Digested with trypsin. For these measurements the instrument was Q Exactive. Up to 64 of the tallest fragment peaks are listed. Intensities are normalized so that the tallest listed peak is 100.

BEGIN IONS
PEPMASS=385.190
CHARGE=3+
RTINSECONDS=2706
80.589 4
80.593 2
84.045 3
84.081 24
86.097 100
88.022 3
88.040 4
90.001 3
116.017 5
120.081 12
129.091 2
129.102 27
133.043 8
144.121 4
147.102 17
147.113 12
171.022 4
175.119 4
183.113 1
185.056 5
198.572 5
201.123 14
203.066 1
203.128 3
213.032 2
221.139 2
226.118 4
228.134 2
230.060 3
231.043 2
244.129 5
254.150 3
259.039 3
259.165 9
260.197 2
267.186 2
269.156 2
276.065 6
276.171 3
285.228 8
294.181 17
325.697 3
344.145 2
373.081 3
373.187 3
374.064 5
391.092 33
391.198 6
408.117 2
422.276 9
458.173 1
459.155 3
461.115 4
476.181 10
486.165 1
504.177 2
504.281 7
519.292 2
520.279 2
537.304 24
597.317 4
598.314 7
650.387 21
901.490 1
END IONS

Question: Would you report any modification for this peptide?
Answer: Yes. Modification list: carbamidomethylation on C1.

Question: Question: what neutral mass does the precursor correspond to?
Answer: Evaluating 3 × (m/z − 1.00728) gives 1152.548 Da.

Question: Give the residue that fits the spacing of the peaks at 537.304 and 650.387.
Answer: Observed 113.083, residue mass 113.084, matched to leucine or isoleucine (L/I).

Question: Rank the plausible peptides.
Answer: {"C[Carbamidomethyl]DDILDKFK": 0.99}

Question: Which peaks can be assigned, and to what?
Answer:
84.08,K-NH3 immonium
86.10,L/I immonium
88.04,D immonium
120.08,F immonium
129.10,y1-H2O
133.04,a1
147.11,y1
203.13,y3-NH3++
244.13,internal DK
269.16,y4++
276.07,b2
276.17,y2-H2O
294.18,y2
325.70,y5++
344.15,internal DDI
373.08,b3-H2O
391.09,b3
391.20,internal DKF
422.28,y3
476.18,a4
486.17,b4-H2O
504.18,b4
504.28,internal LDKF
519.29,y4-H2O
520.28,y4-NH3
537.30,y4
650.39,y5

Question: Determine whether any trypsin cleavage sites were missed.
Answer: Yes, 1; the enzyme did not cut after K7.

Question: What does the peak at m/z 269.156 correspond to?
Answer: Peak m/z 269.156 -> y4++: the last 4 residues (DKFK), charge 2+.

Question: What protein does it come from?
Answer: ABC transporter ATP-binding protein (FUT82_03050, A0AAE6IRS6, Treponema phagedenis), residues 450 to 458; the same sequence is also encoded elsewhere (other genes: 1).

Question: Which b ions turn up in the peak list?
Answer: b2, b3 and b4.